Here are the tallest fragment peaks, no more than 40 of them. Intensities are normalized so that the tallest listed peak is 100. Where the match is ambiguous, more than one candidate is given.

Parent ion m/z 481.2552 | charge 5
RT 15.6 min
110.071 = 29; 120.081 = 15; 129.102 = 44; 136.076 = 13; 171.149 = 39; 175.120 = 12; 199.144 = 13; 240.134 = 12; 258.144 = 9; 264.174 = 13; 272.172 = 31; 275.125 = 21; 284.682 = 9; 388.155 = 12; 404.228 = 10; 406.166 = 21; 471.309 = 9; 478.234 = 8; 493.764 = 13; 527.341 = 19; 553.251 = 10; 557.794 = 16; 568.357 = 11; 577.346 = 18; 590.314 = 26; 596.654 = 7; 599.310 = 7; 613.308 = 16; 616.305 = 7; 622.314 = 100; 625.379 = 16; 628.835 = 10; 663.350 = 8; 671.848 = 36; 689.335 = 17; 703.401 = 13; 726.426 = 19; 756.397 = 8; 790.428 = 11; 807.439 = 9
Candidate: HHMPIFKWKGNHYTGPARPK 0.99
Mods: none
Chemical formula: C112H164N34O24S
Calculated monoisotopic mass: 2401.2378 Da
Mass error: +0.7 ppm
Species: Akkermansia muciniphila
Residues the ladder does not order: P4-I5, F6-K7, G10-Y13, A17-K20
Assignments: y4 at 471.309 | y5 at 568.357 | y5++ at 284.682 | y6 at 625.379 | y7 at 726.426 | y11++ at 599.310 | y12++ at 663.350 | y13++ at 756.397 | b2 at 275.125 | b3 at 406.166 | b5 at 616.305 | y1-H2O at 129.102 | b3-H2O at 388.155 | H immonium at 110.071 | F immonium at 120.081 | Y immonium at 136.076

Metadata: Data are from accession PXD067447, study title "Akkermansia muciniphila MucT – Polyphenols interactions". The biological source of the sample is Akkermansia muciniphila ATCC BAA-835. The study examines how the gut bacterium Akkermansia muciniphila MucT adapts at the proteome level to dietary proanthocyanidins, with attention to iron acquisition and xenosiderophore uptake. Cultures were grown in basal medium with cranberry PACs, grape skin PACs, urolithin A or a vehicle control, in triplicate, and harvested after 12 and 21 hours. Recorded for this sample: strain: MucT (ATCC BAA-835); material: cells; medium: basal medium; treatment: vehicle control; time: 21 h. The protease here was trypsin. These are HCD spectra acquired on Orbitrap Exploris 480.